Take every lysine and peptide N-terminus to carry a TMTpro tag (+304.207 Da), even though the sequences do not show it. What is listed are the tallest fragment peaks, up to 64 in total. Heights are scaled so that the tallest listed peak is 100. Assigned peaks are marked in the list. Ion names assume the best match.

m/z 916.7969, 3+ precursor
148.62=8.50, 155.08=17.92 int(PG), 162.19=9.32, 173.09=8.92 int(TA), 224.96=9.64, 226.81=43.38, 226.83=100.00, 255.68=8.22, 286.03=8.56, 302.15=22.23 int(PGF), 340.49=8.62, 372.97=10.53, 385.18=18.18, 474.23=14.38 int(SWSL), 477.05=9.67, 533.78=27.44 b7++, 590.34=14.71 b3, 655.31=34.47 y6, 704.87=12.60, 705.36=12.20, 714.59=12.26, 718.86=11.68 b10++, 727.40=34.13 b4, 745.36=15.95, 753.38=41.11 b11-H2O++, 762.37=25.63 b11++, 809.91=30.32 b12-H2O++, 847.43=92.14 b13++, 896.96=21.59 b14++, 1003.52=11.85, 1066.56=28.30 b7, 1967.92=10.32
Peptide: LGDHPQNPSWSLGVLGMPGFTAY - 90%
Chemical formula: C120[13C]7H187N29[15N]2O35S
Precursor error: -0.5 ppm
Intensity explained: 58%
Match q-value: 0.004
Precursor neutral mass: 2747.369 Da
Cleavage: one end was not made by the enzyme
Residues the ladder does not order: L1-D3, P5-N7, P8-W10, L12-G13, L15-M17, P18-Y23

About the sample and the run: The protease used was trypsin. Analysis was carried out on Orbitrap Fusion Lumos.